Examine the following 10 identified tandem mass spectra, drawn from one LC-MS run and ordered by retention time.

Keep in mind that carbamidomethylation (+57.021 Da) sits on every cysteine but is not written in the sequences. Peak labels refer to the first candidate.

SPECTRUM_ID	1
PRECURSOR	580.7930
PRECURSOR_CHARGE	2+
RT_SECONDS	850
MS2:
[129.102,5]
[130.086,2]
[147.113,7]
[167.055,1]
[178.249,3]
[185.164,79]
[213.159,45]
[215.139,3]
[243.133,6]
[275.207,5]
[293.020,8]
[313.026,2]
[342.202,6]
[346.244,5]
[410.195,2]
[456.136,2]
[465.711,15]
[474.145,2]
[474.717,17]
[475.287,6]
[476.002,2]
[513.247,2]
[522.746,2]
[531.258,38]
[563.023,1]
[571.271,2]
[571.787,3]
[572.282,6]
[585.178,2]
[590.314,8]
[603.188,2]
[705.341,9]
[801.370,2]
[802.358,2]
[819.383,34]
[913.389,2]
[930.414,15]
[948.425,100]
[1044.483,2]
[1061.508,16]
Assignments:
m/z 147.113: y1
m/z 275.207: y2
m/z 346.244: y3
m/z 475.287: y4
m/z 590.314: y5
m/z 705.341: y6
m/z 819.383: y7
m/z 410.195: y7^2+
m/z 948.425: y8
m/z 474.717: y8^2+
m/z 1061.508: y9
m/z 531.258: y9^2+
m/z 213.159: b2
m/z 342.202: b3
m/z 571.271: b5
m/z 129.102: y1-18
m/z 130.086: y1-17
m/z 801.370: y7-18
m/z 802.358: y7-17
m/z 930.414: y8-18
m/z 465.711: y8-18^2+
m/z 1044.483: y9-17
m/z 522.746: y9-17^2+
m/z 185.164: a2
m/z 571.787: precursor-18^2+
m/z 572.282: precursor-17^2+
m/z 215.139: internal-LE-28
m/z 243.133: internal-LE
m/z 474.145: internal-ENDD
Interpretation: VLENDDEAKK
Estimated confidence: 0.99
Formula: C48H81N13O20 | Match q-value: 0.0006 | Order not shown by the fragments: none

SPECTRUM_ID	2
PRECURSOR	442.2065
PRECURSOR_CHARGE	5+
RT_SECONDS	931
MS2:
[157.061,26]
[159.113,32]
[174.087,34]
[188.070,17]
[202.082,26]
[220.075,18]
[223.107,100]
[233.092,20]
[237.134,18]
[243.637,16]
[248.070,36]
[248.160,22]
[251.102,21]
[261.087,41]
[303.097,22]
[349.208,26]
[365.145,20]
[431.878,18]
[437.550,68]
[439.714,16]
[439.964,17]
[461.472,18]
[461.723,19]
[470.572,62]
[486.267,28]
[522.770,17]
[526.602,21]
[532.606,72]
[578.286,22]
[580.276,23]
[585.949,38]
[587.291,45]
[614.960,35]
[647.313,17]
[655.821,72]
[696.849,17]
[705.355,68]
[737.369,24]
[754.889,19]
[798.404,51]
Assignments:
m/z 248.160: y2
m/z 349.208: y3
m/z 486.267: y4
m/z 243.637: y4^2+
m/z 737.369: y6
m/z 522.770: y9^2+
m/z 587.291: y10^2+
m/z 655.821: y11^2+
m/z 437.550: y11^3+
m/z 705.355: y12^2+
m/z 470.572: y12^3+
m/z 754.889: y13^2+
m/z 798.404: y14^2+
m/z 532.606: y14^3+
m/z 585.949: y15^3+
m/z 614.960: y16^3+
m/z 202.082: b2
m/z 365.145: b3
m/z 578.286: y10-18^2+
m/z 647.313: y11-17^2+
m/z 174.087: a2
m/z 220.075: internal-SC-28
m/z 223.107: internal-SY-28
m/z 233.092: internal-SY-18
m/z 237.134: internal-VH
m/z 248.070: internal-SC
m/z 251.102: internal-SY
Interpretation: NSYSCSVVHEGLHNHHTTK
Estimated confidence: 0.99
Formula: C92H139N31O31S | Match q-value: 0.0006 | Order not shown by the fragments: N1-S2, G11-H13, N14-H15, T18-K19

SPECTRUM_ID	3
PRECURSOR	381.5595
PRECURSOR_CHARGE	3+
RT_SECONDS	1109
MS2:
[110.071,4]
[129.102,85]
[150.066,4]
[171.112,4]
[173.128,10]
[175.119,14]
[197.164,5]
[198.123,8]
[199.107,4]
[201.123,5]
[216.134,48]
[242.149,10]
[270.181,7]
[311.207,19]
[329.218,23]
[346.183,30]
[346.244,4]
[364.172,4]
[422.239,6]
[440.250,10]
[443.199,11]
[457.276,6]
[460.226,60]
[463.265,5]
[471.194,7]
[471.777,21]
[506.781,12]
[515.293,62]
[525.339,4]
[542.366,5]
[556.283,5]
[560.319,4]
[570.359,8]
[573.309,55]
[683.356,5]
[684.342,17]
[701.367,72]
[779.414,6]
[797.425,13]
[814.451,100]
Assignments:
m/z 175.119: y1
m/z 346.183: y3
m/z 460.226: y4
m/z 573.309: y5
m/z 701.367: y6
m/z 814.451: y7
m/z 471.777: y8^2+
m/z 515.293: y9^2+
m/z 201.123: b2
m/z 329.218: b3
m/z 570.359: b5
m/z 443.199: y4-17
m/z 556.283: y5-17
m/z 684.342: y6-17
m/z 797.425: y7-17
m/z 463.265: y8-17^2+
m/z 506.781: y9-17^2+
m/z 311.207: b3-18
m/z 173.128: a2
m/z 542.366: a5
m/z 198.123: internal-SK-18
m/z 216.134: internal-SK
m/z 242.149: internal-LQ
m/z 457.276: internal-SKLQ
Interpretation: ISKLQLNGNR
Estimated confidence: 0.99
Formula: C48H87N17O15 | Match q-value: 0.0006 | Order not shown by the fragments: G8-N9

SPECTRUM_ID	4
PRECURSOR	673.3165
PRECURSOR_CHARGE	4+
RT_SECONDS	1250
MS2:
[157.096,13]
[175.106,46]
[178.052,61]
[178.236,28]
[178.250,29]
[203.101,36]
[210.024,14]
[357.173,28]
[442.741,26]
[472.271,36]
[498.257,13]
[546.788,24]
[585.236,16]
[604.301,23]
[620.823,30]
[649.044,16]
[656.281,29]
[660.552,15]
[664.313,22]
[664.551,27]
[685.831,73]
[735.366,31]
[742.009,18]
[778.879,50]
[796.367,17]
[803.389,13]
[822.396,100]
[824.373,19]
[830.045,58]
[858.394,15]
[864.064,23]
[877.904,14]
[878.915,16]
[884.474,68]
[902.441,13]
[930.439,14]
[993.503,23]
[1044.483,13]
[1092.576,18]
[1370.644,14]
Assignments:
m/z 993.503: y8
m/z 1092.576: y9
m/z 546.788: y9^2+
m/z 604.301: y10^2+
m/z 1370.644: y11
m/z 685.831: y11^2+
m/z 735.366: y12^2+
m/z 778.879: y13^2+
m/z 822.396: y14^2+
m/z 742.009: y19^3+
m/z 796.367: y20^3+
m/z 830.045: y21^3+
m/z 203.101: b2
m/z 877.904: y15-17^2+
m/z 175.106: a2
Interpretation: TTTYHNNSQSSVYDVNNKNQTFK
Estimated confidence: 0.90
Formula: C114H172N34O42 | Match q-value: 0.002 | Order not shown by the fragments: H5-Q9, N16-K23

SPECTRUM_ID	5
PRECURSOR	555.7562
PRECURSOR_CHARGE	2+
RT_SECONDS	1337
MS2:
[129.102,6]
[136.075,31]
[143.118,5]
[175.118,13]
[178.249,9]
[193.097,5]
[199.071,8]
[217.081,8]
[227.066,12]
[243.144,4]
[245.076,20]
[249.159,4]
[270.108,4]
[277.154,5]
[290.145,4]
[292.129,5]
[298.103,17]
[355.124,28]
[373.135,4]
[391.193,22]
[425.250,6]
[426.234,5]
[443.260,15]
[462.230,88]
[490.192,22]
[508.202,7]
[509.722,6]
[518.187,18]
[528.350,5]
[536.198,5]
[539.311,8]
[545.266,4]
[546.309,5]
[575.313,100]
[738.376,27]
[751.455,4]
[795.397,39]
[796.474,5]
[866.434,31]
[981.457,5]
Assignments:
m/z 175.118: y1
m/z 290.145: y2
m/z 391.193: y3
m/z 462.230: y4
m/z 575.313: y5
m/z 738.376: y6
m/z 795.397: y7
m/z 866.434: y8
m/z 981.457: y9
m/z 245.076: b2
m/z 373.135: b4
m/z 536.198: b5
m/z 227.066: b2-18
m/z 298.103: b3-18
m/z 355.124: b4-18
m/z 518.187: b5-18
m/z 217.081: a2
m/z 508.202: a5
m/z 249.159: internal-YL-28
m/z 277.154: internal-YL
m/z 292.129: internal-AGY
m/z 136.075: imm. Y
Interpretation: EDAGYLATDR
Estimated confidence: 0.99
Formula: C46H71N13O19 | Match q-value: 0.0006 | Order not shown by the fragments: none

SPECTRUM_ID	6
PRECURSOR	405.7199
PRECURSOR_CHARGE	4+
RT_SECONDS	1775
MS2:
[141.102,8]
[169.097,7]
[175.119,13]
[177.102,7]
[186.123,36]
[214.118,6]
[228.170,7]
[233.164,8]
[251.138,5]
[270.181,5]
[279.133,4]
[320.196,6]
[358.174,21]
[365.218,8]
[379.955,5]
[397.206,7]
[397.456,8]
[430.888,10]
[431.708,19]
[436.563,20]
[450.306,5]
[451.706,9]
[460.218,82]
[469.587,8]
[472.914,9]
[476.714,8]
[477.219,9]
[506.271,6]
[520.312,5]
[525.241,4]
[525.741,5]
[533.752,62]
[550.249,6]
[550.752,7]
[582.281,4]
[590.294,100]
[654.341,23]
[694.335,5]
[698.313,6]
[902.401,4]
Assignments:
m/z 175.119: y1
m/z 358.174: y5^2+
m/z 431.708: y6^2+
m/z 460.218: y7^2+
m/z 533.752: y8^2+
m/z 590.294: y9^2+
m/z 654.341: y10^2+
m/z 436.563: y10^3+
m/z 469.587: y11^3+
m/z 214.118: b2
m/z 698.313: y5-17
m/z 902.401: y7-17
m/z 451.706: y7-17^2+
m/z 525.241: y8-17^2+
m/z 186.123: a2
m/z 228.170: internal-VK
m/z 525.741: y8-17^2+ isotope
Interpretation: NVVKLFGFCSHRR
Estimated confidence: 0.99
Formula: C72H114N24O17S | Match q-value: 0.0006 | Order not shown by the fragments: N1-V2, C9-R12

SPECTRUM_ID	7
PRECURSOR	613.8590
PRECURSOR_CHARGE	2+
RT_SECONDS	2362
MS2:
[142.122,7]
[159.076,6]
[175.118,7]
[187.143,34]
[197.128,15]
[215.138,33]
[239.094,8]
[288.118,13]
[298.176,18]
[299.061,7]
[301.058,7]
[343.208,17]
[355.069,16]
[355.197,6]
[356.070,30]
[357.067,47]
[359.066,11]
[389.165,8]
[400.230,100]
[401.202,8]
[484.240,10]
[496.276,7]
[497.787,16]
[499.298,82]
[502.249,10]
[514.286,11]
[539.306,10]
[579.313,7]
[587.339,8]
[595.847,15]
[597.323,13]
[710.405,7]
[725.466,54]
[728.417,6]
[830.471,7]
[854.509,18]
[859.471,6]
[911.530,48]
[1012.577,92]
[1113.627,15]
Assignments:
m/z 175.118: y1
m/z 343.208: y3
m/z 400.230: y4
m/z 499.298: y5
m/z 725.466: y7
m/z 854.509: y8
m/z 911.530: y9
m/z 1012.577: y10
m/z 1113.627: y11
m/z 215.138: b2
m/z 502.249: b5
m/z 728.417: b7
m/z 497.787: y10-18^2+
m/z 197.128: b2-18
m/z 298.176: b3-18
m/z 355.197: b4-18
m/z 484.240: b5-18
m/z 597.323: b6-18
m/z 710.405: b7-18
m/z 187.143: a2
m/z 159.076: internal-TG
m/z 288.118: internal-TGE
m/z 389.165: internal-TTGE
m/z 401.202: internal-TGEL
Interpretation: LTTGELLVGPAR
Estimated confidence: 0.99
Formula: C54H95N15O17 | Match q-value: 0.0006 | Order not shown by the fragments: P10-A11

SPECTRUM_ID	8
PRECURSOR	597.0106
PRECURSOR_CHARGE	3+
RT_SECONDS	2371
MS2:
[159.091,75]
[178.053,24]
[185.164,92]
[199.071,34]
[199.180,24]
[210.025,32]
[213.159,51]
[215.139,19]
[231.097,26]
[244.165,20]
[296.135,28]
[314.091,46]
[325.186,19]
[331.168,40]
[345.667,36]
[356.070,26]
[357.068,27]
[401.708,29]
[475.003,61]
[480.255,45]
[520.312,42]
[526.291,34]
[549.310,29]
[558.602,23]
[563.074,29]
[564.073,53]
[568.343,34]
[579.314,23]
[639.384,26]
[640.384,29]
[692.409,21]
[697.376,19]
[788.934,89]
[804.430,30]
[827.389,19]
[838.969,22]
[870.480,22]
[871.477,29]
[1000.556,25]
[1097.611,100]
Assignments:
m/z 520.312: y4
m/z 1000.556: y8
m/z 1097.611: y9
m/z 549.310: y9^2+
m/z 788.934: y14^2+
m/z 526.291: y14^3+
m/z 213.159: b2
m/z 692.409: b7
m/z 185.164: a2
m/z 296.135: internal-ASH
Interpretation: LVLASHAPPVFHPYIK
Estimated confidence: 0.90
Formula: C88H133N21O19 | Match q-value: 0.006 | Order not shown by the fragments: L1-V2, L3-A7, P9-H12, P13-K16

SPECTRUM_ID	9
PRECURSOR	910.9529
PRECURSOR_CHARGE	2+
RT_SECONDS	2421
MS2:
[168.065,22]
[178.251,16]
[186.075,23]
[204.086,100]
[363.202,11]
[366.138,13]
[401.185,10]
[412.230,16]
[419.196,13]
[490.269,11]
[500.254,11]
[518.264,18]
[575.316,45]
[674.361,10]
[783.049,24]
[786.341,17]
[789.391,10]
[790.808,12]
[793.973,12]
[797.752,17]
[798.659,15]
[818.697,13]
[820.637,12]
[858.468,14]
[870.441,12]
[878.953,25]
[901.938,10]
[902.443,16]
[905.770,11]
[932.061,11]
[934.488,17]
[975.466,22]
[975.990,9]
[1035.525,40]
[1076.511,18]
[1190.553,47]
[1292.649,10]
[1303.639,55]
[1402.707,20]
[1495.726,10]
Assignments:
m/z 412.230: y3
m/z 674.361: y5
m/z 789.391: y6
m/z 975.466: y7
m/z 1076.511: y8
m/z 1190.553: y9
m/z 1303.639: y10
m/z 1402.707: y11
m/z 419.196: b4
m/z 518.264: b5
m/z 401.185: b4-18
m/z 500.254: b5-18
m/z 490.269: a5
m/z 878.953: precursor-64^2+
m/z 901.938: precursor-18^2+
m/z 902.443: precursor-17^2+
Interpretation: LGTM[Oxidation]VLNTWDVYHQK
Estimated confidence: 0.99
Formula: C82H125N21O24S | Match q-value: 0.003 | Order not shown by the fragments: L1-M4, V11-Y12, H13-K15

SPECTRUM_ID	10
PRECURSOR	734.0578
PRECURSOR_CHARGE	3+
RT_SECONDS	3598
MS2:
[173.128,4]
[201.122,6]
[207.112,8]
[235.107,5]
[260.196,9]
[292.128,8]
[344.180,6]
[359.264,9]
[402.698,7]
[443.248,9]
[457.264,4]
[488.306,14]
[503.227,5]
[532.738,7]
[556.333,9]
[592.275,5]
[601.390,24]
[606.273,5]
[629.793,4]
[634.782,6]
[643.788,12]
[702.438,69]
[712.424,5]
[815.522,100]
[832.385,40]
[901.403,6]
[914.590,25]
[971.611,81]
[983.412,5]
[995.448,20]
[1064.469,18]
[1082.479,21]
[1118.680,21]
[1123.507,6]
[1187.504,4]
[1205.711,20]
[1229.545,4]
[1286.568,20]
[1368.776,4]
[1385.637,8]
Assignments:
m/z 260.196: y2
m/z 359.264: y3
m/z 488.306: y4
m/z 601.390: y5
m/z 702.438: y6
m/z 815.522: y7
m/z 914.590: y8
m/z 971.611: y9
m/z 1118.680: y10
m/z 1205.711: y11
m/z 1368.776: y12
m/z 201.122: b2
m/z 832.385: b7
m/z 995.448: b8
m/z 1082.479: b9
m/z 1229.545: b10
m/z 1286.568: b11
m/z 643.788: b11^2+
m/z 1385.637: b12
m/z 1064.469: b9-18
m/z 532.738: b9-18^2+
m/z 606.273: b10-18^2+
m/z 634.782: b11-18^2+
m/z 173.128: a2
m/z 207.112: internal-SF-28
m/z 235.107: internal-SF
m/z 292.128: internal-SFG
m/z 344.180: internal-TLE
m/z 443.248: internal-TLEV
m/z 457.264: internal-LTLE
m/z 503.227: internal-KCDV
Interpretation: VTEKCDVYSFGVLTLEVIK
Estimated confidence: 0.99
Formula: C100H162N22O31S | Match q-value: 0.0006 | Order not shown by the fragments: V1-T2, E3-V7, I18-K19

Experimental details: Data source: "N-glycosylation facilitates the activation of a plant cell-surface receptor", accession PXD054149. Organism: Arabidopsis thaliana. The peptides come from proteins digested with trypsin. The instrument in this experiment was Orbitrap Fusion Lumos; ions were fragmented by HCD.